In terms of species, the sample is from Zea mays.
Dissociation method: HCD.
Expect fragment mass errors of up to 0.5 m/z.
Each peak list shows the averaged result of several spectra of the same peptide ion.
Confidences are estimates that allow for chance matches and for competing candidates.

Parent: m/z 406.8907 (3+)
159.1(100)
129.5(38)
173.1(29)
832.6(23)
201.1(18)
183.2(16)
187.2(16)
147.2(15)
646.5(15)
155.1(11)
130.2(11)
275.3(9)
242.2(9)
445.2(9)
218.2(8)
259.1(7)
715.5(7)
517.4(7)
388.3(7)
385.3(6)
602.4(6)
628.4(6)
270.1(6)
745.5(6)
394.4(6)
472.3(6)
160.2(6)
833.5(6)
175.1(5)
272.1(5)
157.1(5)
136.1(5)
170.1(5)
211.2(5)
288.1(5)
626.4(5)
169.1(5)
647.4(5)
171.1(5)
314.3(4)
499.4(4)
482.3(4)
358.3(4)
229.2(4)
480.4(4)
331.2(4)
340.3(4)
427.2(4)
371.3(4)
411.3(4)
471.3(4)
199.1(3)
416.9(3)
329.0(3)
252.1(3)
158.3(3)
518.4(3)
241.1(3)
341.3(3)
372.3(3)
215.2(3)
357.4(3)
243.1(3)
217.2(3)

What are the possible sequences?
SVAESVEELKK (99%)

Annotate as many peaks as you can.
a2 = 159.1; y7 = 832.6; b2 = 187.2; y1 = 147.2; y5 = 646.5; y2 = 275.3; y4 = 517.4; y3 = 388.3; y6 = 745.5; y7 13C = 833.5; b2-H2O = 169.1; y5 13C = 647.4; y4-H2O = 499.4; y3-NH3 = 371.3

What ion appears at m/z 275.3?
You are looking at y2 at m/z 275.3, which corresponds to the last 2 residues (KK), charge 1+.

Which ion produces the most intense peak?
What appears at m/z 159.1 is a2, namely the first 2 residues (SV), charge 1+, minus CO.

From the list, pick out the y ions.
y1, y2, y3, y4, y5, y6 and y7.